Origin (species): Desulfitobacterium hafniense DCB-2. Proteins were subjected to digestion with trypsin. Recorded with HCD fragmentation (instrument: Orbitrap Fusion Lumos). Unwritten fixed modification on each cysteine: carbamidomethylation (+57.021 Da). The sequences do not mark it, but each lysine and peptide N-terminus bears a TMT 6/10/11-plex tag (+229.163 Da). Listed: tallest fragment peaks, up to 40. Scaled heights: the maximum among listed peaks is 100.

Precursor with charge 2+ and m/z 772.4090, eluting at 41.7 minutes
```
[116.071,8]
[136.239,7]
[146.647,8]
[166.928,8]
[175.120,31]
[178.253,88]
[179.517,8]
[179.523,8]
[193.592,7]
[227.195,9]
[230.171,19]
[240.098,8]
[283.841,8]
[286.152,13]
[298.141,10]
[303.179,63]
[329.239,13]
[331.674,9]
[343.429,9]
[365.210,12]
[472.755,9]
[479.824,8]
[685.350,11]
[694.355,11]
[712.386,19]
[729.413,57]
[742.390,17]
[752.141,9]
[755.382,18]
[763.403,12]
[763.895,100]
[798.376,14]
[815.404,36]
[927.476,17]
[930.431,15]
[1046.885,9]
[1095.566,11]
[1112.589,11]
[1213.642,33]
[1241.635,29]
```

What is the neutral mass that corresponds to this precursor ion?
With 1.00728 as the proton mass, (m/z − 1.00728) × 2 = 1542.803 Da.

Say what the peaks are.
175.120 -> y1 | 230.171 -> cleaved tag | 286.152 -> y2-NH3 | 298.141 -> PAE internal | 303.179 -> y2 | 329.239 -> b1 | 472.755 -> b6++ | 685.350 -> b10++ | 712.386 -> b4-NH3 | 729.413 -> b4 | 763.403 -> precursor-H2O++ | 763.895 -> precursor-NH3++ | 798.376 -> y7-NH3 | 815.404 -> y7 | 927.476 -> b6-NH3 | 930.431 -> y8 | 1095.566 -> b8-NH3 | 1112.589 -> b8 | 1213.642 -> a9 | 1241.635 -> b9

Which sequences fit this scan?
VREDQSPAEQR
Confidence: secure

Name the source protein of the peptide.
Hydroxypyruvate isomerase (Dhaf_1174, B8G117), residues 113 to 123.

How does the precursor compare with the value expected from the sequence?
Using the theoretical m/z of 772.4049, one obtains an error of +5.3 ppm.